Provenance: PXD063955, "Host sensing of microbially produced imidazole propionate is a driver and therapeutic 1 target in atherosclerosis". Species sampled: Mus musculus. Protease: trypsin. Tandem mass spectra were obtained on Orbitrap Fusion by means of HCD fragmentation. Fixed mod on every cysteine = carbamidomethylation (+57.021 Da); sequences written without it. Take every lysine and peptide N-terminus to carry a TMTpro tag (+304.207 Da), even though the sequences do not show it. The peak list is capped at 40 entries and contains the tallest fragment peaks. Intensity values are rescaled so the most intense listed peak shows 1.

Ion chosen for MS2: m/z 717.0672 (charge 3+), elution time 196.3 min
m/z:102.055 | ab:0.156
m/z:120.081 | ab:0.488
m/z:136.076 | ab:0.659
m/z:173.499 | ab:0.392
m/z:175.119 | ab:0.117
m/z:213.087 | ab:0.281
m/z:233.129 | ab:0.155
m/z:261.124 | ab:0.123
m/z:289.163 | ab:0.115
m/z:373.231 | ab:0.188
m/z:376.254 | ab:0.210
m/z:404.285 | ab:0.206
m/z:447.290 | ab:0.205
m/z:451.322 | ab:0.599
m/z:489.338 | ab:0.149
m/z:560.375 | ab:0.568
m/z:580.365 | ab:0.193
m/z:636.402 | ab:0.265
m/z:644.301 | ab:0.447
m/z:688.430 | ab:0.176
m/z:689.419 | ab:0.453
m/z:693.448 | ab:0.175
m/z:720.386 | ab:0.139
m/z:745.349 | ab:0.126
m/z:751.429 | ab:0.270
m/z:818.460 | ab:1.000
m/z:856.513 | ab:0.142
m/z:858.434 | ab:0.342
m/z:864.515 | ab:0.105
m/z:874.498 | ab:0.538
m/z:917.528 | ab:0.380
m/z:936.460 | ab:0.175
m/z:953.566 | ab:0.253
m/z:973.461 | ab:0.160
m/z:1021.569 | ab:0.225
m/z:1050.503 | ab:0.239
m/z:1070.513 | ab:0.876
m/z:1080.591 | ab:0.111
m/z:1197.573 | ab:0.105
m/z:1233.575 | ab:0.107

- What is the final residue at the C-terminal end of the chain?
  The residue is lysine (K).

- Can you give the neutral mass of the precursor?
  2148.180 Da = 3 × (m/z − 1.00728).

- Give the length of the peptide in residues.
  14 residues in total.

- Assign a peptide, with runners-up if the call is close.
  1) ALAQGEFYTLDGQK - 99%

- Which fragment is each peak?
  451.32 y1, 636.40 y3, 751.43 y4, 864.52 y5, 376.25 b1, 489.34 b2, 560.38 b3, 688.43 b4, 874.50 b6, 1021.57 b7, 102.06 imm(E), 120.08 imm(F), 136.08 imm(Y)
Likely co-fragmented peptide: AALEEVYPDLTPEENR, 3+, precursor 717.37. Ions: 175.12 y1, 289.16 y2, 447.29 b2, 644.30 y5, 689.42 b4, 745.35 y6, 818.46 b5, 858.43 y7, 917.53 b6, 973.46 y8, 1070.51 y9, 1080.59 b7, 1233.58 y10